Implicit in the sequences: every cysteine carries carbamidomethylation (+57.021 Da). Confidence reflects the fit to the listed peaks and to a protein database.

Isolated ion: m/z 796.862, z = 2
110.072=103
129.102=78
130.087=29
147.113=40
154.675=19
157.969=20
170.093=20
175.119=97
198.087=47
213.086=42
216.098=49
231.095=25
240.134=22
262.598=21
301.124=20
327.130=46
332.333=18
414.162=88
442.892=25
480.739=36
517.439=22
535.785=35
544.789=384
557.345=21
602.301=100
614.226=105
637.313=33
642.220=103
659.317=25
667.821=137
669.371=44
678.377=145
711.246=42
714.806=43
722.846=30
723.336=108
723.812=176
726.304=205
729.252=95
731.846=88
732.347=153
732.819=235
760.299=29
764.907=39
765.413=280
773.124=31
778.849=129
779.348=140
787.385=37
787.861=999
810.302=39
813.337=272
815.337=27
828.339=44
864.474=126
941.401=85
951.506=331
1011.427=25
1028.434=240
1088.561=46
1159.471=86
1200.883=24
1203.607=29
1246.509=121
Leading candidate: EEMDHSVSPFMRK [0.99]
Modified residues: none
Explained intensity: 60%
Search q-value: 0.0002
Order not fixed by the main ion series: P9-F10, M11-R12
Labelled peaks: 110.072 imm(H) | 129.102 y1-H2O | 130.087 y1-NH3 | 147.113 y1 | 231.095 a2 | 535.785 y9-H2O^2 | 544.789 y9^2 | 602.301 y10^2 | 614.226 a5 | 642.220 b5 | 667.821 y11^2 | 678.377 y5 | 711.246 b6-H2O | 714.806 b12-H2O^2 | 723.336 y12-H2O^2 | 723.812 b12^2 | 729.252 b6 | 732.347 y12^2 | 765.413 y6 | 787.861 parent-H2O^2 | 810.302 b7-H2O | 864.474 y7 | 951.506 y8 | 1088.561 y9 | 1159.471 b10 | 1203.607 y10

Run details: organism=Mus musculus. The sample: material: primary hepatocytes; genotype: liver-specific Cluh knockout. The digest was prepared with trypsin. Note that the data were acquired on Q Exactive with HCD fragmentation.